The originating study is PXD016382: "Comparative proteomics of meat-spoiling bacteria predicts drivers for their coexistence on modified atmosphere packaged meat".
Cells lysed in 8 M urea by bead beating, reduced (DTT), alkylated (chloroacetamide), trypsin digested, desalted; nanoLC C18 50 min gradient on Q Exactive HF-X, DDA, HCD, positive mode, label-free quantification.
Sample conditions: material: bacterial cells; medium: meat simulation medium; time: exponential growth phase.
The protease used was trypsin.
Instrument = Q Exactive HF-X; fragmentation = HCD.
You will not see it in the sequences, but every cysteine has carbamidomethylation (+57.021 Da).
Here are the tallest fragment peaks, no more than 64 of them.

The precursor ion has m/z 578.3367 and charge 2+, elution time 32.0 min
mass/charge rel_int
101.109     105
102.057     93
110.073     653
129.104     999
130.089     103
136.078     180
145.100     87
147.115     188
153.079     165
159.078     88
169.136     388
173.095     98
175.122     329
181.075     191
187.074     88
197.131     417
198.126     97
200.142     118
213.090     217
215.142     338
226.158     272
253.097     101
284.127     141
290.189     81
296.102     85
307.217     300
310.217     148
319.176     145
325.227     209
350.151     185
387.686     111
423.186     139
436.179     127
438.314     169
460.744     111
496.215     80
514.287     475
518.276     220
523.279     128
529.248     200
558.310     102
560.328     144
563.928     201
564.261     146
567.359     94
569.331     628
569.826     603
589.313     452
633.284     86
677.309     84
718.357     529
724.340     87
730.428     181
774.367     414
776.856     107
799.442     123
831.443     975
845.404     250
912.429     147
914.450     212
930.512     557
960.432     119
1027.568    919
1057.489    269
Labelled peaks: 101.109 a1, 102.057 immonium E, 159.078 int(SA), 169.136 int(PV-CO), 175.122 y1, 197.131 int(PV), 226.158 b2, 307.217 b3-H2O, 310.217 int(PVL), 325.227 b3, 438.314 b4, 514.287 y10^2, 518.276 y5, 567.359 b5, 569.331 p-H2O^2, 569.826 p-NH3^2, 589.313 y6, 718.357 y7, 831.443 y8, 930.512 y9, 1027.568 y10
Ranked matches:
#1 KPVLEAGQSAR - 99%
Modified residues: none; Chemical formula: C49H86N16O16; Calculated mass: 1154.6408 Da; Mass error: +15.6 ppm; Explained intensity: 50%; Cleavages seen: 7 of 10; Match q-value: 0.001; Protein: Ribosome-binding ATPase YchF (ychF, A0A2R8A441); Cleavage: one end was not made by the enzyme; Residues whose order the peaks leave open: G7-A10